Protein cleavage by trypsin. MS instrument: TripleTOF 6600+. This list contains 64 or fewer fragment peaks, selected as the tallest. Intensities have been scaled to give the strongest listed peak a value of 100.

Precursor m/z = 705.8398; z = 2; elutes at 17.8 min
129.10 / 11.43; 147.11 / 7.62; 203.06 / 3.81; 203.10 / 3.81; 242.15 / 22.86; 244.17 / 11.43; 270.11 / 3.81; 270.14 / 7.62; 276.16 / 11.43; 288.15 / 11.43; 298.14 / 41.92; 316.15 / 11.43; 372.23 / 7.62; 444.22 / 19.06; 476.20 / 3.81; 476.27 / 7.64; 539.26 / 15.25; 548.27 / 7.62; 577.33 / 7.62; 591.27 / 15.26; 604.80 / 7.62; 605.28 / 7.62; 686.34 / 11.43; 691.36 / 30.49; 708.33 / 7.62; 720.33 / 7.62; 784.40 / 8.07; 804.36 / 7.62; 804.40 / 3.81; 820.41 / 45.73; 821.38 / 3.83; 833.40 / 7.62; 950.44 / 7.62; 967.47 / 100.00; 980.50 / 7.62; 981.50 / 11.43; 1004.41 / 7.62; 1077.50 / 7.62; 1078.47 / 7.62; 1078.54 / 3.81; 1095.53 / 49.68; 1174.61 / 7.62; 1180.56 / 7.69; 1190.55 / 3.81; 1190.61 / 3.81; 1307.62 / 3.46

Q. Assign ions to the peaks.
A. 967.47 [y8] | 1095.53 [y9] | 820.41 [y7] | 298.14 [b3-H2O] | 691.36 [y6] | 242.15 [internal LQ] | 591.27 [b5] | 539.26 [y9-H2O++] | 276.16 [y2] | 288.15 [a3] | 316.15 [b3] | 476.27 [y4] | 147.11 [y1] | 548.27 [y9++] | 577.33 [y5] | 604.80 [y10++] | 720.33 [b6] | 950.44 [y8-NH3] | 203.06 [b2] | 1190.61 [y10-H2O]

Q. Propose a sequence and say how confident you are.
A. DSLQFENTSIEK
ID confidence: almost certain, 99%
Also possible: none in contention

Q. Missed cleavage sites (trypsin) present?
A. No site was missed.

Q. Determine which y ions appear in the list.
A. y1, y2, y4, y5, y6, y7, y8, y9 and y10.

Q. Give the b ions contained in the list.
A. b2, b3, b5 and b6.

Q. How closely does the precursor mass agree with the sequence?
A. A theoretical m/z of 705.8410 puts the error at -1.7 ppm.